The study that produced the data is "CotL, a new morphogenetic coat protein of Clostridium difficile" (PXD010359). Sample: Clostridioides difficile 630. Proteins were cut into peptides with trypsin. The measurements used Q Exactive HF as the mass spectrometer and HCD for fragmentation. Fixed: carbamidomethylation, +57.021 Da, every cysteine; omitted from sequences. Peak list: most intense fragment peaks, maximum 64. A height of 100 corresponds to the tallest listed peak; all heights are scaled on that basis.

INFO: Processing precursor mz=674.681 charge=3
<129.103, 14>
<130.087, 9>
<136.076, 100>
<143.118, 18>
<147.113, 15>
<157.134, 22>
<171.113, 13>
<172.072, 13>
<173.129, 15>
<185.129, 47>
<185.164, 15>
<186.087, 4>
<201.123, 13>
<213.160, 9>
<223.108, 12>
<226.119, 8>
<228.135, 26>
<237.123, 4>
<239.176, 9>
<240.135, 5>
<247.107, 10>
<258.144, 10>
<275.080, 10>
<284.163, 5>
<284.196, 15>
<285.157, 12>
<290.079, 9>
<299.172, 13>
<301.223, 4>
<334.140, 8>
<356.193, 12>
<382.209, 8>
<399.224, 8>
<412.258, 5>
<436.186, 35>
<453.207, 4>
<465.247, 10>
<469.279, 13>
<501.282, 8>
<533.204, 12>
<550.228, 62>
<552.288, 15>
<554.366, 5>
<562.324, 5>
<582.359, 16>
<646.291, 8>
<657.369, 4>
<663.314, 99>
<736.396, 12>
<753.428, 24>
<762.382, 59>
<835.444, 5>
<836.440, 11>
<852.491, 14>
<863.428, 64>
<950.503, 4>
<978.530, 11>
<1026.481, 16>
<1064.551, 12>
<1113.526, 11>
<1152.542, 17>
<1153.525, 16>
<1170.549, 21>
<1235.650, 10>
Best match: IAVQGIGNVGSYTVLNCEK
Reliability: 99%
PTMs: only the fixed ones
Formula: C87H144N24O29S
Cleavages seen: 15 of 18
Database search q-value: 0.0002
Stretches of unproven order: I1-A2, G7-N8, C17-E18
Peak assignments: y1-H2O 129.10, y1-NH3 130.09, Y immonium 136.08, internal-AV-CO 143.12, y1 147.11, a2 157.13, internal-AV 171.11, internal-GN 172.07, internal-TV-CO 173.13, b2 185.13, internal-VL-CO 185.16, internal-QG 186.09, internal-TV 201.12, internal-VL 213.16, internal-VQ 228.14, y2-H2O 258.14, internal-NC 275.08, b3 284.20, internal-VQG 285.16, internal-CE 290.08, internal-AVQ 299.17, internal-AVQG 356.19, b4 412.26, y3 436.19, b5 469.28, y4-NH3 533.20, y4 550.23, a6 554.37, b6 582.36, y5-NH3 646.29, y5 663.31, b8-NH3 736.40, b8 753.43, y6 762.38, b9 852.49, y7 863.43, b11-H2O 978.53, y8 1026.48, y9 1113.53, y10-H2O 1152.54, y10-NH3 1153.53, y10 1170.55